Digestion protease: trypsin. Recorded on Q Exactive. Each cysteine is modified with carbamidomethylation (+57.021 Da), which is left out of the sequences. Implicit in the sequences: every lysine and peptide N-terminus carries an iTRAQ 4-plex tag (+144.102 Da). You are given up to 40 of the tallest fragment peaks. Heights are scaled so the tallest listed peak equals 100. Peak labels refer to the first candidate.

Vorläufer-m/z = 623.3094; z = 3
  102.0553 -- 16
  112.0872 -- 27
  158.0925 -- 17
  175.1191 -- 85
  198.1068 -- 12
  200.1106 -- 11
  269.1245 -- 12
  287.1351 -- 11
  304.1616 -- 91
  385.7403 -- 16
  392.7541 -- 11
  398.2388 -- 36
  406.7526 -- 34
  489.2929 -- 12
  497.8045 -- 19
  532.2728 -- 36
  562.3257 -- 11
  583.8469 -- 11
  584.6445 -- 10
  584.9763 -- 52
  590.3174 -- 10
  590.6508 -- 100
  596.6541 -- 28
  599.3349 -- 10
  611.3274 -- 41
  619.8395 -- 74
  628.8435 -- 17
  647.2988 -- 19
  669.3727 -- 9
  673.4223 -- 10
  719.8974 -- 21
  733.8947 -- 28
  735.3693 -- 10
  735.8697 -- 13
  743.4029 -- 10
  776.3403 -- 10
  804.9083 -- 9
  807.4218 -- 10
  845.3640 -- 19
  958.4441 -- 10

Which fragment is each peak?
175.1191 [y1+ +R], 304.1616 [y2+ +E], 532.2728 [y4+ +VE], 647.2988 [y5+ +D], 776.3403 [y6+ +E], 406.7526 [b5++], 158.0925 [y1-NH3+], 287.1351 [y2-NH3+], 845.3640 [y7-H3PO4+], 958.4441 [y8-H3PO4+], 735.3693 [y12-H3PO4++], 398.2388 [b5-NH3++], 497.8045 [b7-H3PO4++], 562.3257 [b8-H3PO4++], 619.8395 [b9-H3PO4++], 669.3727 [b10-H3PO4++], 733.8947 [b11-H3PO4++], 590.6508 [prec-H3PO4+++], 102.0553 [imm(E)], 112.0872 [imm(R-NH3)], 735.8697 [y12-H3PO4++ iso1]

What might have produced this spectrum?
{"RLQNRIS[Phospho]EDVEER": "99%"}

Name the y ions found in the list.
y1, y2, y4, y5 and y6.

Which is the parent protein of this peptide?
Microfibrillar-associated protein 1A (Mfap1a, C0HKD8), residues 88 to 100.

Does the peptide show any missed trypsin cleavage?
2; cleavage was missed after R1 and R5.